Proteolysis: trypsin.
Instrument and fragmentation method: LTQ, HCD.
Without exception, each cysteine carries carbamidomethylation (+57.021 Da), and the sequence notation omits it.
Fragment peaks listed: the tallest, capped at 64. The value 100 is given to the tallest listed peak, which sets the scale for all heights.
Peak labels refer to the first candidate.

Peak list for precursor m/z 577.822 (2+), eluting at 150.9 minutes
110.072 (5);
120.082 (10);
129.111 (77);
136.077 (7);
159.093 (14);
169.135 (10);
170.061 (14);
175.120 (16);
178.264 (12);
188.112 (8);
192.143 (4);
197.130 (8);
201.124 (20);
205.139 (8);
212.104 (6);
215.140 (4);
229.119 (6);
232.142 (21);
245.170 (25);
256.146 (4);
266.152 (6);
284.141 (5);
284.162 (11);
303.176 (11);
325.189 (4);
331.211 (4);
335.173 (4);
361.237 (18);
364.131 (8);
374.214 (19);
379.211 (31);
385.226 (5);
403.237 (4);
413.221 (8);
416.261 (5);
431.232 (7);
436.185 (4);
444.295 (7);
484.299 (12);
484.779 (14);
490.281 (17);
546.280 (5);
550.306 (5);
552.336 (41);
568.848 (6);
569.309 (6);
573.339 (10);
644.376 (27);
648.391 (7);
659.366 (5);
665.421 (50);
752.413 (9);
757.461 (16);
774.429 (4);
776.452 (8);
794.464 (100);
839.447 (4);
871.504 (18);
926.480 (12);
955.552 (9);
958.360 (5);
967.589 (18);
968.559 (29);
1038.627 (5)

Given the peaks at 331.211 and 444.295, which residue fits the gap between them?
Peak-to-peak difference 113.084; matches leucine or isoleucine (L/I), residue mass 113.084.

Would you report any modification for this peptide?
Negative.

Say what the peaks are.
175.120 -> y1 +R, 232.142 -> y2 +G, 331.211 -> y3 +V, 444.295 -> y4 +I, 573.339 -> y5 +E, 644.376 -> y6 +A, 757.461 -> y7 +I, 871.504 -> y8 +N, 968.559 -> y9 +P, 484.779 -> y9++, 284.141 -> b2 +WP, 256.146 -> a2, 569.309 -> parent-NH3++, 325.189 -> int. PNI, 159.093 -> immonium W

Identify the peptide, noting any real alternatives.
WPNIAEIVGR
Match confidence: 99%

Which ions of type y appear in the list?
y1, y2, y3, y4, y5, y6, y7, y8 and y9.